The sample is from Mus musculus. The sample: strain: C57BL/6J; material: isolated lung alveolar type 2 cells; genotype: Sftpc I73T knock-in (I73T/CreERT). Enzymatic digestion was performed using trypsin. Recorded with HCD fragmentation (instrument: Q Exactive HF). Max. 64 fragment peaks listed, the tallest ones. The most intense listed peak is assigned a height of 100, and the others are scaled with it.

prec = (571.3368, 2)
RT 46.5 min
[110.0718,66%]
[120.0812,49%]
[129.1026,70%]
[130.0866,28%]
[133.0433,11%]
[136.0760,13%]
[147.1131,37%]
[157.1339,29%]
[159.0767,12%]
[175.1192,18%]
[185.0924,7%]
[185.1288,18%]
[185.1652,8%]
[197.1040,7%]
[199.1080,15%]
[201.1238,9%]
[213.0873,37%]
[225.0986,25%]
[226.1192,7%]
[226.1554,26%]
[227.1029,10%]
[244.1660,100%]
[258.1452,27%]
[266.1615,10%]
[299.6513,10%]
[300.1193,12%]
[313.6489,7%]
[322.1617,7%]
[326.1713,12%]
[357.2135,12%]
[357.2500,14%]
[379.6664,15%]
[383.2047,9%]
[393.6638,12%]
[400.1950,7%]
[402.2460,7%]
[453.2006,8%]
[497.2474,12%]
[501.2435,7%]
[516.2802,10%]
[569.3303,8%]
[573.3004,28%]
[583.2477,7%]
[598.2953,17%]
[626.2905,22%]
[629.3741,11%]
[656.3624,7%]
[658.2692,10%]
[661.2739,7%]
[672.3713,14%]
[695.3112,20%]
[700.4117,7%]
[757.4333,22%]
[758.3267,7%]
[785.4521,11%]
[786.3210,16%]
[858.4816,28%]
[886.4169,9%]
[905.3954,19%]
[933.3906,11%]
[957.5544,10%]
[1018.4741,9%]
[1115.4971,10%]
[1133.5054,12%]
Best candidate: TGVVIVGPSGAGK
Assignment confidence: 99%
Modified residues: none
Elemental formula: C50H88N14O16
Mass error: +7.7 ppm
Explained intensity: 22%
Backbone bonds with an ion: 7 of 12
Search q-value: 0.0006
Protein match: Cytoplasmic dynein 2 heavy chain 1 (Dync2h1, Q45VK7)
Observed mass: 1140.659 Da
Residues whose order the peaks leave open: T1-G2, P8-G12
Peak identities:
[110.0718,66%] unknown
[120.0812,49%] unknown
[129.1026,70%] y1-H2O
[130.0866,28%] y1-NH3
[133.0433,11%] unknown
[136.0760,13%] unknown
[147.1131,37%] y1
[157.1339,29%] unknown
[159.0767,12%] b2
[175.1192,18%] unknown
[185.0924,7%] unknown
[185.1288,18%] unknown
[185.1652,8%] unknown
[197.1040,7%] unknown
[199.1080,15%] unknown
[201.1238,9%] unknown
[213.0873,37%] unknown
[225.0986,25%] unknown
[226.1192,7%] unknown
[226.1554,26%] unknown
[227.1029,10%] unknown
[244.1660,100%] unknown
[258.1452,27%] b3
[266.1615,10%] unknown
[299.6513,10%] unknown
[300.1193,12%] unknown
[313.6489,7%] unknown
[322.1617,7%] unknown
[326.1713,12%] unknown
[357.2135,12%] b4
[357.2500,14%] unknown
[379.6664,15%] unknown
[383.2047,9%] unknown
[393.6638,12%] unknown
[400.1950,7%] unknown
[402.2460,7%] unknown
[453.2006,8%] unknown
[497.2474,12%] unknown
[501.2435,7%] unknown
[516.2802,10%] y6
[569.3303,8%] unknown
[573.3004,28%] y7
[583.2477,7%] unknown
[598.2953,17%] unknown
[626.2905,22%] unknown
[629.3741,11%] unknown
[656.3624,7%] unknown
[658.2692,10%] unknown
[661.2739,7%] unknown
[672.3713,14%] y8
[695.3112,20%] unknown
[700.4117,7%] unknown
[757.4333,22%] unknown
[758.3267,7%] unknown
[785.4521,11%] y9
[786.3210,16%] unknown
[858.4816,28%] unknown
[886.4169,9%] unknown
[905.3954,19%] unknown
[933.3906,11%] unknown
[957.5544,10%] unknown
[1018.4741,9%] unknown
[1115.4971,10%] unknown
[1133.5054,12%] unknown